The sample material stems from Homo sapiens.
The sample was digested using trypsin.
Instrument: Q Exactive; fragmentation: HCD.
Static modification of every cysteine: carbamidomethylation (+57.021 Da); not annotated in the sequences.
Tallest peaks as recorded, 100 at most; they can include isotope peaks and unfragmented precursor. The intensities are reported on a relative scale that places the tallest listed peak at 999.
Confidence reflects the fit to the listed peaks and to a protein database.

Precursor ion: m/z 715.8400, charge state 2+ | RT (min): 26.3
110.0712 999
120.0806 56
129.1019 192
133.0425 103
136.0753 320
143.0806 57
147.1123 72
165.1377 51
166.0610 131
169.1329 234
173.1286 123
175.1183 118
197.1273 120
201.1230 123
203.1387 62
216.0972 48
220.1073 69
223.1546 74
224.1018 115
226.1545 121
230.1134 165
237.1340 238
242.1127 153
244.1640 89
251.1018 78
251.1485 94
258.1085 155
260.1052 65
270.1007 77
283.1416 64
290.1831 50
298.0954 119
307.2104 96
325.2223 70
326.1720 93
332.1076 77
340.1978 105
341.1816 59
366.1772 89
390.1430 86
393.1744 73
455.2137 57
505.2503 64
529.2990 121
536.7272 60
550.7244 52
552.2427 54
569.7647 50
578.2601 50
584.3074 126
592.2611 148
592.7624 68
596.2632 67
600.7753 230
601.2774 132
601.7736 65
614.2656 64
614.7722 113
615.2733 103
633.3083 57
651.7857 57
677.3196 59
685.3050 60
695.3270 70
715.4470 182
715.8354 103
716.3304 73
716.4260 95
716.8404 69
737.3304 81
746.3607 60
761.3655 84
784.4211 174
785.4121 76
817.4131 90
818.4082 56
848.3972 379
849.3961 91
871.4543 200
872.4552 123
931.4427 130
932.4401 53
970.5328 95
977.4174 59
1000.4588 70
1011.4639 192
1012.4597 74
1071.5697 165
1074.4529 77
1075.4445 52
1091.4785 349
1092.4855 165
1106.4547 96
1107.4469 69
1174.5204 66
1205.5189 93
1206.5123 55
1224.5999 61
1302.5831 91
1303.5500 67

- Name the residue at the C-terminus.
  Alanine [A].

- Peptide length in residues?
  Number of residues: 12.

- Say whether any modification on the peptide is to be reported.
  No reportable modification.

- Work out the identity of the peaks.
  203.1387 [y2], 340.1978 [y3], 614.2656 [y5], 685.3050 [y6], 977.4174 [y8], 1106.4547 [y9], 1205.5189 [y10], 1302.5831 [y11], 651.7857 [y11++], 226.1545 [b2], 325.2223 [b3], 746.3607 [b6], 817.4131 [b7], 931.4427 [b8], 1091.4785 [b9], 614.7722 [b10++], 307.2104 [b3-H2O], 1074.4529 [b9-NH3], 715.8354 [parent++], 326.1720 [internal PVE], 455.2137 [internal PVEE], 110.0712 [immonium H], 133.0425 [immonium C(cam)], 136.0753 [immonium Y], 615.2733 [b10++ iso1], 716.3304 [parent++ iso1], 932.4401 [b8 iso1], 1092.4855 [b9 iso1], 1206.5123 [y10 iso1]

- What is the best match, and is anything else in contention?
  KPVEEYANCHLA, confident, 99%